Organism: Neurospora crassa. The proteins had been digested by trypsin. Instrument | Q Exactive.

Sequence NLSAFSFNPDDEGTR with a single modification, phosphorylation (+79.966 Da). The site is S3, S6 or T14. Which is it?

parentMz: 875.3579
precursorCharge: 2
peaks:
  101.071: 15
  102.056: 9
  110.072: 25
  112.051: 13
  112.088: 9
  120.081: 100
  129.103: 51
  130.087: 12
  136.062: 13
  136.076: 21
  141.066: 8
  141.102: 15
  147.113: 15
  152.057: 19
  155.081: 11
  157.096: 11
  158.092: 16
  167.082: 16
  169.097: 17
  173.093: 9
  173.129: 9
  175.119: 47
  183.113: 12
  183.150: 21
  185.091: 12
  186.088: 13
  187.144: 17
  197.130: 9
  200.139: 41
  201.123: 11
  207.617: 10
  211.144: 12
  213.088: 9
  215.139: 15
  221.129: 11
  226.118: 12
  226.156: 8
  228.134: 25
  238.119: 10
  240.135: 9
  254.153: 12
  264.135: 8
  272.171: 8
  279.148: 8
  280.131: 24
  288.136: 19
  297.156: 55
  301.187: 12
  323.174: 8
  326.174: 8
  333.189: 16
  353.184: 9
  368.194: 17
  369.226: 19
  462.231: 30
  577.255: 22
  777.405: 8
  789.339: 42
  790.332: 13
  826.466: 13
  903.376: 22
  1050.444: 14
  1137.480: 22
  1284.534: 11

Site assignment: S3 (NLS[+79.9663]AFSFNPDDEGTR). On the basis of y10 at 1137.480 and y11 at 1284.534, the site that fits is S3, not S6. There is a fit between y4 at 462.231, y5 at 577.255 and y7 at 789.339 and S3, and none between y4 at 462.231, y5 at 577.255 and y7 at 789.339 and T14.

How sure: confident
Peaks accounted for:
mz,ion
102.056,immonium E
112.088,immonium R-NH3
120.081,immonium F
158.092,y1-NH3
175.119,y1
185.091,internal PD-CO
200.139,a2
213.088,internal PD
228.134,b2
297.156,b3-H3PO4
333.189,y3
368.194,b4-H3PO4
462.231,y4
577.255,y5
789.339,y7
903.376,y8
1050.444,y9
1137.480,y10
1284.534,y11